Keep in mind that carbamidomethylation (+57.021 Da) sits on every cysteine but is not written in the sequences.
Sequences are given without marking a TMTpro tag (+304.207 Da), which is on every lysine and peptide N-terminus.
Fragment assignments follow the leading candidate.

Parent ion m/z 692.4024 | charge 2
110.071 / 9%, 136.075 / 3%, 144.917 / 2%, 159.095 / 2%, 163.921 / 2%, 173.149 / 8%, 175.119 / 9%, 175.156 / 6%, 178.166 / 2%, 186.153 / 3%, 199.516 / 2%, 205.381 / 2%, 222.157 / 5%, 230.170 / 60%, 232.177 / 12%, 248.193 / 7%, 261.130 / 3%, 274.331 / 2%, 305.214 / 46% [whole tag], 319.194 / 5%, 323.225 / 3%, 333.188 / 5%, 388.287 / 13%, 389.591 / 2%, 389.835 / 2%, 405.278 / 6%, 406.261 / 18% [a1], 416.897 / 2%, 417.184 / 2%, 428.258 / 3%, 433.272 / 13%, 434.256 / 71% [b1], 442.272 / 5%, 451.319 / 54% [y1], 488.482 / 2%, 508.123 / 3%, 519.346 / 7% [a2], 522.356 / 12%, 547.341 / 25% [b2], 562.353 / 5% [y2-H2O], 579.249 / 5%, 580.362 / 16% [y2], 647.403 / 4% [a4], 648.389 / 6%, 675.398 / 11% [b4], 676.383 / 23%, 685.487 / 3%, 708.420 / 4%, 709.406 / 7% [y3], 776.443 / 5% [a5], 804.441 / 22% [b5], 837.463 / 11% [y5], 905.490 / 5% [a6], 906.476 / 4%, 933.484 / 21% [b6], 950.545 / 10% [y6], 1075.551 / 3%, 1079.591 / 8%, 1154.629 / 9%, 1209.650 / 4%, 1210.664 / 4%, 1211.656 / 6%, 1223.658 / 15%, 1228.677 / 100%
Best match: EIAGEEK (confidence 45%); ELAGEEK (confidence 45%)
Observed mass: 1382.790 Da

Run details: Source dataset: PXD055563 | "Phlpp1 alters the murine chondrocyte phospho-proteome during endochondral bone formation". The sample originates from Mus musculus. The sample: material: chondrocytes; extract: total protein (unenriched); fraction: 05. The proteins were cleaved with trypsin. The mass spectrometer was Orbitrap Fusion Lumos.